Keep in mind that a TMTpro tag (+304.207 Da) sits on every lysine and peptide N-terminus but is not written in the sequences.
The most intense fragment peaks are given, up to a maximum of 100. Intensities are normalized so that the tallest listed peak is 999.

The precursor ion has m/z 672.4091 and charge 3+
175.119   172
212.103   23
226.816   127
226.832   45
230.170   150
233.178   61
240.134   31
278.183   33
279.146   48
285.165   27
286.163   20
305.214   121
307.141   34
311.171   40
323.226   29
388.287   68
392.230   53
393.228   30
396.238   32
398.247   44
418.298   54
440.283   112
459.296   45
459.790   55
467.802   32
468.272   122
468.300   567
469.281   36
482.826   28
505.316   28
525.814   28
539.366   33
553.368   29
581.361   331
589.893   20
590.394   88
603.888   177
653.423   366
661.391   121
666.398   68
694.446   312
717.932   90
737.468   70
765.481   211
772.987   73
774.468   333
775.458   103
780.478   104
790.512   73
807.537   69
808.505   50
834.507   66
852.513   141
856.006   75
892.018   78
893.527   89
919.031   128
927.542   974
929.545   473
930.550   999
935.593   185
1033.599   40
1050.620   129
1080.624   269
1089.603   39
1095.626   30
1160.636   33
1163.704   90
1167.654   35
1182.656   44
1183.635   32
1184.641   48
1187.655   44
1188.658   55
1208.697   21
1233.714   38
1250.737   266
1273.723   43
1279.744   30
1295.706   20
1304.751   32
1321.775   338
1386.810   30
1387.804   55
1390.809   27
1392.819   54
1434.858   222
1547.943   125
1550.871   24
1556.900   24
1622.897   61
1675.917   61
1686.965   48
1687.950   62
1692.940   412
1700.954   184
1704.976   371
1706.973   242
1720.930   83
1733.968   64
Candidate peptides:
1. YLLASLDQSLKR, 75%
2. YLIASLDQSLKR, 25%
I/L variants: identical fragment masses.
Precursor neutral mass: 2014.205 Da
Annotation, taking the likeliest candidate: 468.300 y5(2+) | 1321.775 y9 | 774.468 y11(2+) | 581.361 b2 | 694.446 b3 | 1080.624 b7 | 1250.737 y8 | 1434.858 y10 | 765.481 b4 | 935.593 y5 | 175.119 y1 | 852.513 b5 | 1050.620 y6 | 1547.943 y11 | 305.214 whole tag | 661.391 y9(2+) | 440.283 a1 | 1163.704 y7 | 717.932 y10(2+) | 590.394 y2-NH3 | 790.512 y4-NH3 | 807.537 y4 | 834.507 b5-H2O | 459.790 y5-NH3(2+) | 459.296 y5-H2O(2+) | 1033.599 y6-NH3 | 1233.714 y8-NH3 | 1304.751 y9-NH3 | 553.368 a2 | 525.814 y6(2+) | 1295.706 b9

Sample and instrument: Digestion protease: trypsin. Note that the instrument was Orbitrap Fusion Lumos.